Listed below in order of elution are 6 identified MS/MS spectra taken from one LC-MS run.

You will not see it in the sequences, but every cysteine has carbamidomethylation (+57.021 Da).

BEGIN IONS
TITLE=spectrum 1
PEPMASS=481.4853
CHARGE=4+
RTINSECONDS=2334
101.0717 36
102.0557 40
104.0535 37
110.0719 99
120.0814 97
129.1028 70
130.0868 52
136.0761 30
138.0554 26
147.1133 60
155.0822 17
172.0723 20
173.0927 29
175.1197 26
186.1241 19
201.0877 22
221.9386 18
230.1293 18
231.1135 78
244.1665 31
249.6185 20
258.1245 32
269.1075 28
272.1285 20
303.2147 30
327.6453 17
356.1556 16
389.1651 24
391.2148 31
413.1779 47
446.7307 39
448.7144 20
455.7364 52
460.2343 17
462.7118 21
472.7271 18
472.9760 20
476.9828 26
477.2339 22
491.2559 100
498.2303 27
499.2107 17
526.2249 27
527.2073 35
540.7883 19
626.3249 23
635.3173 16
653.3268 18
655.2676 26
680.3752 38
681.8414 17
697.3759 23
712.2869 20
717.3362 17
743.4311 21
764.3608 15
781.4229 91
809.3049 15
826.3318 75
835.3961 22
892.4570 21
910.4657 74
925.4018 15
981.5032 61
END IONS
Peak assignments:
| m/z | ion |
|---|---|
| 147.1133 | y1 |
| 680.3752 | y5 |
| 781.4229 | y6 |
| 391.2148 | y6^2+ |
| 910.4657 | y7 |
| 455.7364 | y7^2+ |
| 981.5032 | y8 |
| 491.2559 | y8^2+ |
| 540.7883 | y9^2+ |
| 626.3249 | y11^2+ |
| 129.1028 | y1-H2O |
| 130.0868 | y1-NH3 |
| 892.4570 | y7-H2O |
| 446.7307 | y7-H2O^2+ |
| 681.8414 | y12-NH3^2+ |
| 258.1245 | b2-H2O |
| 389.1651 | b3-H2O |
| 526.2249 | b4-H2O |
| 527.2073 | b4-NH3 |
| 655.2676 | b5-NH3 |
| 327.6453 | b5-H2O^2+ |
| 712.2869 | b6-NH3 |
| 356.1556 | b6-H2O^2+ |
| 826.3318 | b7-NH3 |
| 413.1779 | b7-H2O^2+ |
| 925.4018 | b8-NH3 |
| 462.7118 | b8-H2O^2+ |
| 498.2303 | b9-H2O^2+ |
| 101.0717 | a1 |
| 476.9828 | parent-H2O^4+ |
| 477.2339 | parent-NH3^4+ |
| 172.0723 | internal GN |
| 173.0927 | internal AE-CO |
| 201.0877 | internal AE |
| 269.1075 | internal MH |
| 102.0557 | imm E |
| 104.0535 | imm M |
| 110.0719 | imm H |
| 120.0814 | imm F |
Interpretation: QFMHQGNVAETTRFEK
Confidence: fairly high, 90%
Lower-ranked matches: -
PTMs: none
Molecular formula: C83H127N25O26S
Mass error: +0.8 ppm

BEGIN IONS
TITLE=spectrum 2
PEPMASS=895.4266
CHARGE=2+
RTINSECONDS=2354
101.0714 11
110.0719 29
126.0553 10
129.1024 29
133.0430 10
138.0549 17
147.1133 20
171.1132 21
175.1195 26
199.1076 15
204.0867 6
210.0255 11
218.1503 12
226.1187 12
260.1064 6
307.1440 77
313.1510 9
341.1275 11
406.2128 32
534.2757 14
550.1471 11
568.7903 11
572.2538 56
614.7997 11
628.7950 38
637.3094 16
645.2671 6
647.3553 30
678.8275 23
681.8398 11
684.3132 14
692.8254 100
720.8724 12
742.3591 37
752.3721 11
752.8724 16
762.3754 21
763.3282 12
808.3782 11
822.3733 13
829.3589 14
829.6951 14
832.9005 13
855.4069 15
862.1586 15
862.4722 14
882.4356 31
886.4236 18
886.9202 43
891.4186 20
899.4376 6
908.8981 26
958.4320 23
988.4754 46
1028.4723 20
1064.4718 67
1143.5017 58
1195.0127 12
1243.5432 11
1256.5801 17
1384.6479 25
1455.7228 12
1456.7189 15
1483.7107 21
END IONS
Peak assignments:
| m/z | ion |
|---|---|
| 147.1133 | y1 |
| 307.1440 | y2 |
| 406.2128 | y3 |
| 647.3553 | y5 |
| 899.4376 | y7 |
| 762.3754 | b6 |
| 891.4186 | b7 |
| 1028.4723 | b8 |
| 1143.5017 | b9 |
| 572.2538 | b9^2+ |
| 1256.5801 | b10 |
| 628.7950 | b10^2+ |
| 1384.6479 | b11 |
| 692.8254 | b11^2+ |
| 1483.7107 | b12 |
| 742.3591 | b12^2+ |
| 822.3733 | b13^2+ |
| 129.1024 | y1-H2O |
| 808.3782 | y13-H2O^2+ |
| 684.3132 | b11-NH3^2+ |
| 1455.7228 | a12 |
| 886.4236 | parent-H2O^2+ |
| 886.9202 | parent-NH3^2+ |
| 260.1064 | internal VC |
| 101.0714 | imm Q |
| 110.0719 | imm H |
| 133.0430 | imm C(cam) |
| 1456.7189 | a12 M+1 |
Interpretation: RMFVNNEHDLQVCK
Confidence: high, 99%
Lower-ranked matches: -
PTMs: only the fixed ones
Molecular formula: C75H120N24O23S2
Mass error: -0.7 ppm

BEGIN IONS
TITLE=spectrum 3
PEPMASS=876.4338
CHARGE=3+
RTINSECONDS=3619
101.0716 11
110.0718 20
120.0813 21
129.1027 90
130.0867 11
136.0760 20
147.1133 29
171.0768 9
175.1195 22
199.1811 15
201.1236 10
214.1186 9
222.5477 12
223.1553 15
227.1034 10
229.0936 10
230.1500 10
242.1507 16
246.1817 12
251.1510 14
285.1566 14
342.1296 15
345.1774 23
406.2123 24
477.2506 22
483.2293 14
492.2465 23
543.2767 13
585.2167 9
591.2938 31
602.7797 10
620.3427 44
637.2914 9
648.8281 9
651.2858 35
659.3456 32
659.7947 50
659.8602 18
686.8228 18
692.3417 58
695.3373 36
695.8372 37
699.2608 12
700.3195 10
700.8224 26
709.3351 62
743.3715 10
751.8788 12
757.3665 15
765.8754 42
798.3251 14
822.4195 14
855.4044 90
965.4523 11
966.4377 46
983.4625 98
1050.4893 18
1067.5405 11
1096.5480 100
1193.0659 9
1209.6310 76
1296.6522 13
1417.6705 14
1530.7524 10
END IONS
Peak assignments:
| m/z | ion |
|---|---|
| 147.1133 | y1 |
| 246.1817 | y2 |
| 406.2123 | y3 |
| 477.2506 | y4 |
| 591.2938 | y5 |
| 692.3417 | y6 |
| 855.4044 | y7 |
| 983.4625 | y8 |
| 1096.5480 | y9 |
| 1209.6310 | y10 |
| 230.1500 | b2 |
| 345.1774 | b3 |
| 492.2465 | b4 |
| 620.3427 | b5 |
| 602.7797 | b10^2+ |
| 659.7947 | b11^2+ |
| 1417.6705 | b12 |
| 709.3351 | b12^2+ |
| 1530.7524 | b13 |
| 765.8754 | b13^2+ |
| 822.4195 | b14^2+ |
| 129.1027 | y1-H2O |
| 130.0867 | y1-NH3 |
| 965.4523 | y8-H2O |
| 966.4377 | y8-NH3 |
| 483.2293 | y8-H2O^2+ |
| 651.2858 | b11-NH3^2+ |
| 700.8224 | b12-NH3^2+ |
| 757.3665 | b13-NH3^2+ |
| 214.1186 | internal NV |
| 227.1034 | internal PE |
| 229.0936 | internal NN |
| 242.1507 | internal IQ |
| 342.1296 | internal PED |
| 585.2167 | internal PEDEN |
| 699.2608 | internal PEDENN |
| 101.0716 | imm Q |
| 120.0813 | imm F |
| 136.0760 | imm Y |
Interpretation: KTDFKPEDENNVLIQYTNACVK at M+1
Confidence: fairly high, 90%
Lower-ranked matches: -
PTMs: only the fixed ones
Molecular formula: C114H180N30O39S

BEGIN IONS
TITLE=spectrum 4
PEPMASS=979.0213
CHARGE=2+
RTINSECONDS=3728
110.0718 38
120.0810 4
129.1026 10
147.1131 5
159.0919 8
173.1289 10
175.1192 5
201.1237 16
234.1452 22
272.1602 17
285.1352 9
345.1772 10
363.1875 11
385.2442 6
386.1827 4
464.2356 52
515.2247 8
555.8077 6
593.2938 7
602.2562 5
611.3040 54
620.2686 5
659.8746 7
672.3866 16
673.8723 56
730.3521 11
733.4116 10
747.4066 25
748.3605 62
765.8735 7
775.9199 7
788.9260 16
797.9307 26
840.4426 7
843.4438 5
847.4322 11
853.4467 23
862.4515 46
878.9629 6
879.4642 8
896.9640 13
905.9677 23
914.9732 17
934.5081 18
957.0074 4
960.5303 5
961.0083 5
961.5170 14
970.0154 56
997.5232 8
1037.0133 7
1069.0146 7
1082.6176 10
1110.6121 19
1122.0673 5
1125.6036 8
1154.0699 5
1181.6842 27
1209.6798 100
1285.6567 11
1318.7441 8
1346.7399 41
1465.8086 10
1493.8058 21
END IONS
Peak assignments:
| m/z | ion |
|---|---|
| 147.1131 | y1 |
| 234.1452 | y2 |
| 363.1875 | y3 |
| 464.2356 | y4 |
| 611.3040 | y5 |
| 748.3605 | y6 |
| 847.4322 | y7 |
| 1285.6567 | y11 |
| 843.4438 | y14^2+ |
| 878.9629 | y15^2+ |
| 201.1237 | b2 |
| 272.1602 | b3 |
| 385.2442 | b4 |
| 672.3866 | b6 |
| 997.5232 | b9 |
| 1110.6121 | b10 |
| 555.8077 | b10^2+ |
| 1209.6798 | b11 |
| 1346.7399 | b12 |
| 673.8723 | b12^2+ |
| 1493.8058 | b13 |
| 747.4066 | b13^2+ |
| 797.9307 | b14^2+ |
| 862.4515 | b15^2+ |
| 905.9677 | b16^2+ |
| 129.1026 | y1-H2O |
| 345.1772 | y3-H2O |
| 593.2938 | y5-H2O |
| 730.3521 | y6-H2O |
| 788.9260 | b14-H2O^2+ |
| 853.4467 | b15-H2O^2+ |
| 896.9640 | b16-H2O^2+ |
| 173.1289 | a2 |
| 1082.6176 | a10 |
| 1181.6842 | a11 |
| 1318.7441 | a12 |
| 1465.8086 | a13 |
| 970.0154 | parent-H2O^2+ |
| 285.1352 | internal HF |
| 386.1827 | internal HFT |
| 515.2247 | internal HFTE |
| 110.0718 | imm H |
| 120.0810 | imm F |
| 879.4642 | y15^2+ M+1 |
Interpretation: SIAIMRPNNLVHFTESK
Confidence: high, 99%
Lower-ranked matches: -
PTMs: none
Molecular formula: C86H141N25O25S
Mass error: +1.5 ppm

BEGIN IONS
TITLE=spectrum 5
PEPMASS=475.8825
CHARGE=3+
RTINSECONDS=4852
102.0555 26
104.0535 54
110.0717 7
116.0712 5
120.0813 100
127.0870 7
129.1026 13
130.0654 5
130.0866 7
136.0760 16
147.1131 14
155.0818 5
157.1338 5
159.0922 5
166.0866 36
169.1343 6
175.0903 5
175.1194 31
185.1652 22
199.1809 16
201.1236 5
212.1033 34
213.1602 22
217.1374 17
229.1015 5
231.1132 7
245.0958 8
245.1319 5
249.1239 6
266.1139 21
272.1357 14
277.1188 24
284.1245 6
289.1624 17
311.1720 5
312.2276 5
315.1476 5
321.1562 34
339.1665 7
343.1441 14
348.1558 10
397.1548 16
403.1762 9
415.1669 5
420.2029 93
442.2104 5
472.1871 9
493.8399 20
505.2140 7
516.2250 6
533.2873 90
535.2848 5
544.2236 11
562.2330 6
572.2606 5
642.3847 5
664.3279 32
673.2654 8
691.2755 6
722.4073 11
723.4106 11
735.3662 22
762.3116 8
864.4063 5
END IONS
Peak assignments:
| m/z | ion |
|---|---|
| 175.1194 | y1 |
| 289.1624 | y2 |
| 420.2029 | y3 |
| 533.2873 | y4 |
| 664.3279 | y5 |
| 735.3662 | y6 |
| 864.4063 | y7 |
| 284.1245 | b3 |
| 415.1669 | b4 |
| 562.2330 | b5 |
| 691.2755 | b6 |
| 762.3116 | b7 |
| 272.1357 | y2-NH3 |
| 403.1762 | y3-NH3 |
| 266.1139 | b3-H2O |
| 397.1548 | b4-H2O |
| 544.2236 | b5-H2O |
| 673.2654 | b6-H2O |
| 102.0555 | a1 |
| 127.0870 | internal GP-CO |
| 155.0818 | internal GP |
| 217.1374 | internal MI-CO |
| 229.1015 | internal PM |
| 245.1319 | internal MI |
| 249.1239 | internal FE-CO |
| 277.1188 | internal FE |
| 348.1558 | internal FEA |
| 505.2140 | internal PMFE |
| 104.0535 | imm M |
| 120.0813 | imm F |
Interpretation: EGPMFEAMIMNR
Confidence: high, 99%
Lower-ranked matches: -
PTMs: none
Molecular formula: C60H96N16O18S3
Mass error: +0.4 ppm

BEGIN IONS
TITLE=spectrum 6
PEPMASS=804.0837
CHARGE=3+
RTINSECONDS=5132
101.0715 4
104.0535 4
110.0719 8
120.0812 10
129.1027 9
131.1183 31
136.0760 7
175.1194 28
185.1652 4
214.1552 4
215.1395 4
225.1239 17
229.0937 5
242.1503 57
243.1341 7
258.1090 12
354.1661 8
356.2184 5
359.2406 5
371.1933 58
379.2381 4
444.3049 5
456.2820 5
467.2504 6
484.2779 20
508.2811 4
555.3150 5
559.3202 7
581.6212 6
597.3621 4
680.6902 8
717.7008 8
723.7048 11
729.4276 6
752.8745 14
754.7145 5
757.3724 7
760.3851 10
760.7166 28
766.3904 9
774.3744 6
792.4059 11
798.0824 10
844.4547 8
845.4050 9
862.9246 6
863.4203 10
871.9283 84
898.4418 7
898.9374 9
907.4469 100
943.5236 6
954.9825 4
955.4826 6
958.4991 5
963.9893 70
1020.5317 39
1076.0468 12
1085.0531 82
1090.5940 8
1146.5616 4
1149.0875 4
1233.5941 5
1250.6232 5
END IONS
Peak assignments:
| m/z | ion |
|---|---|
| 175.1194 | y1 |
| 444.3049 | y3 |
| 379.2381 | y6^2+ |
| 508.2811 | y8^2+ |
| 752.8745 | y12^2+ |
| 871.9283 | y14^2+ |
| 907.4469 | y15^2+ |
| 963.9893 | y16^2+ |
| 1020.5317 | y17^2+ |
| 680.6902 | y17^3+ |
| 1085.0531 | y18^2+ |
| 723.7048 | y18^3+ |
| 1149.0875 | y19^2+ |
| 766.3904 | y19^3+ |
| 242.1503 | b2 |
| 371.1933 | b3 |
| 484.2779 | b4 |
| 597.3621 | b5 |
| 862.9246 | y14-H2O^2+ |
| 863.4203 | y14-NH3^2+ |
| 898.4418 | y15-H2O^2+ |
| 898.9374 | y15-NH3^2+ |
| 954.9825 | y16-H2O^2+ |
| 955.4826 | y16-NH3^2+ |
| 1076.0468 | y18-H2O^2+ |
| 225.1239 | b2-NH3 |
| 354.1661 | b3-NH3 |
| 467.2504 | b4-NH3 |
| 214.1552 | a2 |
| 456.2820 | a4 |
| 798.0824 | parent-H2O^3+ |
| 215.1395 | internal EL-CO |
| 243.1341 | internal EL |
| 258.1090 | internal QE |
| 356.2184 | internal ELL |
| 101.0715 | imm Q |
| 110.0719 | imm H |
Interpretation: LQELLAHTSSWEEELAELRR
Confidence: high, 99%
Lower-ranked matches: -
PTMs: none
Molecular formula: C105H168N30O35
Mass error: +0.2 ppm

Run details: The analysed material came from Homo sapiens. Conditions of this sample: material: bladder tissue; method: LC-MS/MS, Q Exactive HF. Proteolytic enzyme: trypsin. Fragmentation technique: HCD.